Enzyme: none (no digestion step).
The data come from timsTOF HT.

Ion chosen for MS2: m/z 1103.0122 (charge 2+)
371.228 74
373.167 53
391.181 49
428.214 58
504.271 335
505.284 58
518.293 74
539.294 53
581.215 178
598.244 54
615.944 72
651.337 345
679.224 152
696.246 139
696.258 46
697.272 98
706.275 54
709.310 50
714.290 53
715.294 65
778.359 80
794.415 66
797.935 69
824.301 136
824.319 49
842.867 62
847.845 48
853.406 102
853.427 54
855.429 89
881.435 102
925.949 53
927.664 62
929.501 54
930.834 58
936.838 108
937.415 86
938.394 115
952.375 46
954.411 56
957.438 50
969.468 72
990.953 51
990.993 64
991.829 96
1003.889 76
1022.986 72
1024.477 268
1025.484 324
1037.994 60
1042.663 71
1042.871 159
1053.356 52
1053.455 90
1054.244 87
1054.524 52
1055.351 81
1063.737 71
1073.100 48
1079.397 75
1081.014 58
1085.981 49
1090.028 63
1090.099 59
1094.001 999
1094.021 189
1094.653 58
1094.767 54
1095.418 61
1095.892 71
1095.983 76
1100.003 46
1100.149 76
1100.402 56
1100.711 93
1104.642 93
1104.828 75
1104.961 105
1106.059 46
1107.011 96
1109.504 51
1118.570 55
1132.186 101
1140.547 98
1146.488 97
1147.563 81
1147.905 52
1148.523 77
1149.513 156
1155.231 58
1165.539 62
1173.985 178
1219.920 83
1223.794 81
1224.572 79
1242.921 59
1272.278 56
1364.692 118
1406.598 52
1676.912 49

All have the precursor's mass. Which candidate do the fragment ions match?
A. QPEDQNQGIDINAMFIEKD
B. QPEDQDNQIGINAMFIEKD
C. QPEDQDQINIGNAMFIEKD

(C)

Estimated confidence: almost certain, 99%
Fragment annotation: 371.228 (int. IEK), 373.167 (y3-H2O), 391.181 (y3), 504.271 (y4), 581.215 (b5-NH3), 598.244 (b5), 651.337 (y5), 696.246 (b6-NH3), 824.301 (b7-NH3), 853.406 (y7), 925.949 (y16^2), 954.411 (b8), 1024.477 (y9), 1025.484 (y9 isotope), 1094.001 (p-H2O^2), 1364.692 (y12), 1406.598 (b13-NH3)